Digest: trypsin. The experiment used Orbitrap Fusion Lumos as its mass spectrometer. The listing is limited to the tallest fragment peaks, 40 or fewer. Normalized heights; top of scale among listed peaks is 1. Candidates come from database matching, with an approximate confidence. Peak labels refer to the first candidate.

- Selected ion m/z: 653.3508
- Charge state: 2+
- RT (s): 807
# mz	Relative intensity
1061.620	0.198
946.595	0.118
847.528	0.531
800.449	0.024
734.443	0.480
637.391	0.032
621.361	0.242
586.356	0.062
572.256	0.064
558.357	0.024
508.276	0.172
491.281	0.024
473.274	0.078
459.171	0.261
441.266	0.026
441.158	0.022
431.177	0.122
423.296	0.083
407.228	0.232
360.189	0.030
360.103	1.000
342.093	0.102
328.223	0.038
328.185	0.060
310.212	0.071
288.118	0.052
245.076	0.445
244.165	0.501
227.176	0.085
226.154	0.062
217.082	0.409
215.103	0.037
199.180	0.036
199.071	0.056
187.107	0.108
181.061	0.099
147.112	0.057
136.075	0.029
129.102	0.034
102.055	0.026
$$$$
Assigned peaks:
- y1 +K, 147.112
- y2 +P, 244.165
- y3 +Y, 407.228
- y4 +T, 508.276
- y5 +L, 621.361
- y6 +I, 734.443
- y7 +I, 847.528
- y8 +V, 946.595
- y9 +D, 1061.620
- b2 +DE, 245.076
- b3 +D, 360.103
- b4 +V, 459.171
- b5 +I, 572.256
- y1-18, 129.102
- y2-18, 226.154
- b3-18, 342.093
- b4-18, 441.158
- a2, 217.082
- a4, 431.177
- int. DV-28, 187.107
- int. II-28, 199.180
- int. DV, 215.103
- int. II, 227.176
- int. ILT-18, 310.212
- int. DVI, 328.185
- int. ILT, 328.223
- E immonium, 102.055
- Y immonium, 136.075
First choice: DEDVIILTYPK (confidence 0.99)
Formula: C60H96N12O20
Monoisotopic mass: 1304.6864 Da
Backbone bonds with an ion: 9 of 10
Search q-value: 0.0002
Observed mass: 1304.687 Da